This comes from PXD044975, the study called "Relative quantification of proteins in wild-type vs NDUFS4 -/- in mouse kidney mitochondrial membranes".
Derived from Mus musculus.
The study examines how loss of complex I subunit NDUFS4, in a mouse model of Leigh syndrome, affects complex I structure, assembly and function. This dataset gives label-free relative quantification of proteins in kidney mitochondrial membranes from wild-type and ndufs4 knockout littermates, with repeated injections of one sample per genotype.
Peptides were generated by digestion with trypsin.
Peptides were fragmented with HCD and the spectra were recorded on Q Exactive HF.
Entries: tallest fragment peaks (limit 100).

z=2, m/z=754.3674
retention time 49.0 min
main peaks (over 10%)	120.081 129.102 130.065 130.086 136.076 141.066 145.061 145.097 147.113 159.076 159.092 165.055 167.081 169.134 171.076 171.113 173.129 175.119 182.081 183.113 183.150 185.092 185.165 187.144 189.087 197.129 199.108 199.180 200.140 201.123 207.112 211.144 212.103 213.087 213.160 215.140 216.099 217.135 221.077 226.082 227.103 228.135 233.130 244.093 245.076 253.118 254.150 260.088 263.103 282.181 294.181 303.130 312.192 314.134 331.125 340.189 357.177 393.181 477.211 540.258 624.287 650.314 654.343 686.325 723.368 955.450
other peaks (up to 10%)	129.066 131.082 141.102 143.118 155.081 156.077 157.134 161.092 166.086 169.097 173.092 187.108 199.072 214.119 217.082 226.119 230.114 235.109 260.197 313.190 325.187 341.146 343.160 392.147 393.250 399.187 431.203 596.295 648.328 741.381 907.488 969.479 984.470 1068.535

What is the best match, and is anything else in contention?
{"SGDAPLTVNELGTAY": 0.99}

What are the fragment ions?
[(182.081, "y(1)"), (253.118, "y(2)"), (145.061, "b(2)"), (260.088, "b(3)"), (331.125, "b(4)"), (741.381, "b(8)"), (984.470, "b(10)"), (235.109, "y(2)-H2O"), (393.181, "y(4)-H2O"), (723.368, "b(8)-H2O"), (303.130, "a(4)"), (212.103, "internal GTA-H2O"), (230.114, "internal GTA"), (244.093, "internal GDA"), (282.181, "internal APL"), (294.181, "internal PLT-H2O"), (312.192, "internal PLT"), (341.146, "internal GDAP"), (343.160, "internal VNE"), (357.177, "internal NEL"), (654.343, "internal PLTVNE"), (136.076, "immonium Y")]